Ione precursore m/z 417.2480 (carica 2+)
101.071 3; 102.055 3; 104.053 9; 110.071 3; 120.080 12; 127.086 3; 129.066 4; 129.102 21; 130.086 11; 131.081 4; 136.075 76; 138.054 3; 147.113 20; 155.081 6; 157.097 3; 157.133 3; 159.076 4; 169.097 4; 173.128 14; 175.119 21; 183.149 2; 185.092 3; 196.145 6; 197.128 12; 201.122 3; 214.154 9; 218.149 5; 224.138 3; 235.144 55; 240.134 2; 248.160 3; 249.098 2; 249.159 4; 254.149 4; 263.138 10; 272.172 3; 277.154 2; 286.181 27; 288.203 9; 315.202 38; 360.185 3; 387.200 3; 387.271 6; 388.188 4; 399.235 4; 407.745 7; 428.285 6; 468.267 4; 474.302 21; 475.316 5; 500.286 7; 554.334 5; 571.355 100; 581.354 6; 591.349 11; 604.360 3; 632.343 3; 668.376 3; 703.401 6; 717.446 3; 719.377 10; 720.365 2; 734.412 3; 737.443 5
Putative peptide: VYPSVIR - 0.99
PTMs: none | Chemical formula: C39H64N10O10 | Calculated monoisotopic mass: 832.4807 Da | Precursor error: +0.9 ppm | Share of listed intensity explained: 51% | Protein: Uncharacterized protein (RL2838, Q1MFE6) | Position in protein: 114-120 | Protein's organism: Rhizobium johnstonii | Residues the ladder does not order: none
Fragment ions: Imm-Y (136.075), internal-PS-CO (157.097), y1 (175.119), internal-PS (185.092), a2 (235.144), b2 (263.138), y5++ (286.181), y2 (288.203), y3 (387.271), y4 (474.302), y5 (571.355), y6 (734.412)

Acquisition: The digest was prepared with trypsin. Instrument: Orbitrap Exploris 480; fragmentation: HCD.